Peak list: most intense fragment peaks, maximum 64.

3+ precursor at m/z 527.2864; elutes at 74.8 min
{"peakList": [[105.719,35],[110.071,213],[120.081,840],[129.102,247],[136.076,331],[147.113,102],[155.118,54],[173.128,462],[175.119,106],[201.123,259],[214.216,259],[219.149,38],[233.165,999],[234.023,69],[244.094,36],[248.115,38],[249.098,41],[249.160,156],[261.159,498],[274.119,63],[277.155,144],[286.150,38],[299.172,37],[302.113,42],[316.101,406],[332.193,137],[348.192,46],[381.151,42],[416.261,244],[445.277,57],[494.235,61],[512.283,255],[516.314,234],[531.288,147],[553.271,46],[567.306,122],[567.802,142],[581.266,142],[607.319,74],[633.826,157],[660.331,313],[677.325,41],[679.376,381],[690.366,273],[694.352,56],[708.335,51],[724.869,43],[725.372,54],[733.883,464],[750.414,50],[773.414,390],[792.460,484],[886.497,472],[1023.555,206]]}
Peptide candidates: {"LSLDQHLLEDLQR": "firm"}
Modified residues: none; Precursor mass error: +0.5 ppm; Backbone bonds with an ion: 10 of 12; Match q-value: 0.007; Precursor neutral mass: 1578.837 Da
Annotation: 886.50 y7; 733.88 y12(2+); 173.13 a2; 773.41 y6; 660.33 y5; 690.37 y11(2+); 201.12 b2; 512.28 y8(2+); 416.26 y3; 110.07 Imm-H; 1023.56 y8; 633.83 y10(2+); 531.29 y4; 567.80 y9-NH3(2+); 567.31 y9-H2O(2+); 175.12 y1; 494.24 internal-LDQH; 694.35 b6; 725.37 y12-NH3(2+); 381.15 internal-DQH; 677.33 b6-NH3; 286.15 y2-NH3; 244.09 internal-DQ

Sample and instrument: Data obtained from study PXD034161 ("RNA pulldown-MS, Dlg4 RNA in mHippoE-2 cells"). Organism(s): Mus musculus. The study seeks RNA-binding proteins that prefer m6A-modified RNA, using a biotinylated RNA bait from a known m6A site in the Dlg4 (PSD-95) mRNA 3'-UTR. Lysates of a mouse hippocampal cell line were pulled down with m6A-RNA, unmodified A-RNA or no RNA, and the eluates were compared by proteomics. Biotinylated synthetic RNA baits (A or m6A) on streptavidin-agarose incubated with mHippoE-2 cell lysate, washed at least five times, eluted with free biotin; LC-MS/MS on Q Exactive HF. The sample: strain: mHippoE-2; material: hippocampal cell line lysate; extract: RNA pulldown, streptavidin-agarose, biotin elution. Enzyme used for proteolysis: trypsin. Run on Q Exactive HF.